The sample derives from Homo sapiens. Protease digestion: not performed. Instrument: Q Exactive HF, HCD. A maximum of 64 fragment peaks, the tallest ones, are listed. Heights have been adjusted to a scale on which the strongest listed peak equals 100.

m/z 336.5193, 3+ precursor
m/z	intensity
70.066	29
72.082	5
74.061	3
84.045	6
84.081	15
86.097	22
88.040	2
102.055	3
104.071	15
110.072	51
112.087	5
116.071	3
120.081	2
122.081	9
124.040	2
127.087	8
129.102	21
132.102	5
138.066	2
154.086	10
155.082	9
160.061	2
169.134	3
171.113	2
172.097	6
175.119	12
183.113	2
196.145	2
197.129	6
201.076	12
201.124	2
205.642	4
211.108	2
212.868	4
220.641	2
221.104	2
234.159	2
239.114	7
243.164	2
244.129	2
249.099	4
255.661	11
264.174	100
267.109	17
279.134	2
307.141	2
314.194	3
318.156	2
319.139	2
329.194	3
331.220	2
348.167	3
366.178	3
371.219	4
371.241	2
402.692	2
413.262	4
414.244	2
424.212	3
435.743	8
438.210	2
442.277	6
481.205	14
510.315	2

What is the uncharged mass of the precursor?
With 1.00728 as the proton mass, (m/z − 1.00728) × 3 = 1006.536 Da.

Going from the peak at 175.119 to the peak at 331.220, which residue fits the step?
The two peaks differ by 156.101; this matches arginine (R), residue mass 156.101.

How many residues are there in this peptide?
Residue count: 8.

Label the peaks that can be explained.
70.066 (Imm-P), 72.082 (Imm-V), 84.045 (Imm-E-H2O), 88.040 (Imm-D), 102.055 (Imm-E), 110.072 (Imm-H), 112.087 (Imm-R-NH3), 169.134 (internal-PV-CO), 175.119 (y1), 197.129 (internal-PV), 239.114 (a2), 249.099 (b2-H2O), 255.661 (y4-NH3^2), 264.174 (y4^2), 267.109 (b2), 314.194 (y2-NH3), 331.220 (y2), 348.167 (b3-H2O), 366.178 (b3), 371.219 (y6^2), 413.262 (y3-NH3), 435.743 (y7^2), 481.205 (b4), 510.315 (y4-NH3)

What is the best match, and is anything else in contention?
HEVDPVRR
Certainty: very strong
Alternatives: none

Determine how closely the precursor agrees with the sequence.
Theory gives m/z 336.5176; the error is then +5.2 ppm.

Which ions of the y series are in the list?
y1, y2, y4, y6 and y7.

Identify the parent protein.
G1/S-specific cyclin-D2 (CCND2, P30279), residues 6 to 13.